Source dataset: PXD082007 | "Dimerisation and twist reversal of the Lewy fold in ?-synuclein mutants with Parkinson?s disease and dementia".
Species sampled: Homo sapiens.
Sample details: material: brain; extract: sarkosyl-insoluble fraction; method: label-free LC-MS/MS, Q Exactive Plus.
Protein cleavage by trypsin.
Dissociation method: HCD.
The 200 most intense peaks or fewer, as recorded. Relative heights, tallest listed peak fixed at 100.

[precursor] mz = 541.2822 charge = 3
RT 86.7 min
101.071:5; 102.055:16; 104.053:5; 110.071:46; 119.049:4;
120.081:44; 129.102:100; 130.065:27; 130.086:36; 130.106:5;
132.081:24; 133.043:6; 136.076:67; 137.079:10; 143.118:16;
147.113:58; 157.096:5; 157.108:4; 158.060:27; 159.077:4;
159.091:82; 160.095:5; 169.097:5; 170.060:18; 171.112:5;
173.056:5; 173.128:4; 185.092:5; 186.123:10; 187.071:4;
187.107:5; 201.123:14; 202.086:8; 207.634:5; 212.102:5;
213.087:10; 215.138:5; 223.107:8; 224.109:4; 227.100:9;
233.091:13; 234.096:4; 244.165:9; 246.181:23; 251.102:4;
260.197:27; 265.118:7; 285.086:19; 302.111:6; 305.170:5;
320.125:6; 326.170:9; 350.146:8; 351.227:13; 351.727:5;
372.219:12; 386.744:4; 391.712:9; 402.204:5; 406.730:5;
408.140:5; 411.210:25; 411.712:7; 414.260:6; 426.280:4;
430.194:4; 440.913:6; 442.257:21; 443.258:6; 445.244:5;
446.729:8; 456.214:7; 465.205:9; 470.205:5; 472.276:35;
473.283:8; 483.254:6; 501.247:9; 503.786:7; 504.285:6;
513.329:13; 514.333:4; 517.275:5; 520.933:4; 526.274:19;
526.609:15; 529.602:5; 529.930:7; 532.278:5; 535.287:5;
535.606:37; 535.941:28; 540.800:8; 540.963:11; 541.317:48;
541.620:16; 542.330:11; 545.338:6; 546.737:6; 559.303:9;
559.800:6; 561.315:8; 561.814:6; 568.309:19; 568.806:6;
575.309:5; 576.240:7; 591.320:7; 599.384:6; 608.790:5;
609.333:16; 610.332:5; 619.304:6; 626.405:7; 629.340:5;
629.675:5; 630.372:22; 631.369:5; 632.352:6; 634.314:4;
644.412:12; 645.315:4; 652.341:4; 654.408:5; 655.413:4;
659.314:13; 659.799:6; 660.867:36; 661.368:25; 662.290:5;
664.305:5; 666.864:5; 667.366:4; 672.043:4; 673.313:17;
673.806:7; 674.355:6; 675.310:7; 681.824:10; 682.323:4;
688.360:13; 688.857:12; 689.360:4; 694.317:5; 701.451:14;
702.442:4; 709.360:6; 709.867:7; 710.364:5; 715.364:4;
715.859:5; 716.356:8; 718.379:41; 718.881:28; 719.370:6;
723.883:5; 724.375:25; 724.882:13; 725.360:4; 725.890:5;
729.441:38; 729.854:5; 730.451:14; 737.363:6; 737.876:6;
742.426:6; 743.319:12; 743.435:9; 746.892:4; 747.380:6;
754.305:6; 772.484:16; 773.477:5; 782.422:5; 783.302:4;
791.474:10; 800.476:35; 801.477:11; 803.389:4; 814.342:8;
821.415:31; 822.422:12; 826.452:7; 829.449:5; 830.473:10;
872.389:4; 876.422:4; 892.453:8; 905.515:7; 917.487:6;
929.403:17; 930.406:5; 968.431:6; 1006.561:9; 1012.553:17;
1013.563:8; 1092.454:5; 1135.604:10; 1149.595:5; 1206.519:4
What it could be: {"WDGKETNFVREIK": "very strong"}
Calculated monoisotopic mass: 1620.8260 Da
Share of listed intensity explained: 33%
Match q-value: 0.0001
Protein match: Fatty acid-binding protein, brain (FABP7, O15540)
Residues: 98-110
Taxon: Homo sapiens
Observed mass: 1620.825 Da
Residues the ladder does not order: R10-E11
Fragment assignments: y1-H2O = 129.102; imm W = 159.091; y1 = 147.113; imm F = 120.081; y12++ = 718.379; precursor-NH3+++ = 535.606; y1-NH3 = 130.086; y11++ = 660.867; precursor-NH3+++ iso1 = 535.941; y12++ iso1 = 718.881; y2 = 260.197; y11++ iso1 = 661.368; y9++ = 568.309; b11-NH3++ = 673.313; imm E = 102.055; y5 = 644.412; b11++ = 681.824; y6 = 791.474; y9 = 1135.604; y8 = 1006.561; y9-H2O++ = 559.303; b7-NH3 = 814.342; y7 = 905.515; y8++ = 503.786; y5-H2O = 626.405; y12-NH3++ = 709.867; y11+++ = 440.913; b2 = 302.111; y4 = 545.338; y10++ = 632.352; y9++ iso1 = 568.806; y8++ iso1 = 504.285; y9-H2O++ iso1 = 559.800; y1-H2O iso1 = 130.106; y12-NH3++ iso1 = 710.364; imm W iso1 = 160.095; b4-NH3 = 470.205; b12-NH3++ = 729.854; b10-NH3++ = 608.790; b11++ iso1 = 682.323; int. DGKE = 430.194